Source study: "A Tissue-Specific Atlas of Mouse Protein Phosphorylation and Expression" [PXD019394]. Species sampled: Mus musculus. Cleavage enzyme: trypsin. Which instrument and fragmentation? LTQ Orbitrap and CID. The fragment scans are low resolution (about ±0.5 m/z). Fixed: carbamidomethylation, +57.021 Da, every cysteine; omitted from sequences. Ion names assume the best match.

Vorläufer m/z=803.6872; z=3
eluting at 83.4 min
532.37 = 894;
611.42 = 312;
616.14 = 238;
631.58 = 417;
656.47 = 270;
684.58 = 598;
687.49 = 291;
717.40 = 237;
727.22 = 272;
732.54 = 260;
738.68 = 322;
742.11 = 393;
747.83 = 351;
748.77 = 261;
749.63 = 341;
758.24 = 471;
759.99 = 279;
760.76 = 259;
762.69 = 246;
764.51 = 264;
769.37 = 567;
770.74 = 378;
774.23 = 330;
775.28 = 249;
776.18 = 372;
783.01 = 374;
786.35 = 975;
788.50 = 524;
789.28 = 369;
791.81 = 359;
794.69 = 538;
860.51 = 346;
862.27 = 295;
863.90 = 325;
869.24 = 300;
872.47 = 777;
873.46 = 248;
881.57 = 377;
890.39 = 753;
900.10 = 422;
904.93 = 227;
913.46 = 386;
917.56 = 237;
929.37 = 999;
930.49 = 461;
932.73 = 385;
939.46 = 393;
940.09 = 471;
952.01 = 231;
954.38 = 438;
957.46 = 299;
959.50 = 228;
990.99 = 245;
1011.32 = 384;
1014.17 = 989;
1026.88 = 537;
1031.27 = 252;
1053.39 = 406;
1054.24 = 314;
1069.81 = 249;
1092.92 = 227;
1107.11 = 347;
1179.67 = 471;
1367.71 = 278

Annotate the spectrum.
611.42 y5, 758.24 y6 +M(+15.99), 872.47 y8 +GG, 929.37 y9 +G, 616.14 y12²⁺ +MGL, 954.38 y18²⁺, 1011.32 y19²⁺ +D, 860.51 b8, 917.56 b9 +G, 1179.67 b11 +MM, 1367.71 b13 +MG, 684.58 b13²⁺, 769.37 b15²⁺ +LG, 900.10 b18²⁺ +GGM(+15.99), 957.46 b19²⁺ +D, 1031.27 b20²⁺ +F, 873.46 y8 13C, 930.49 y9 13C

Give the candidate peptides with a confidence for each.
TGQTDPFLGMMMGLGGGM(+15.99)DFDSK
ID confidence: 85%
Other contenders: nothing close

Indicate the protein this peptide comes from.
NAD-dependent protein deacetylase sirtuin-2 (Sirt2, Q8VDQ8), residues 290 to 312.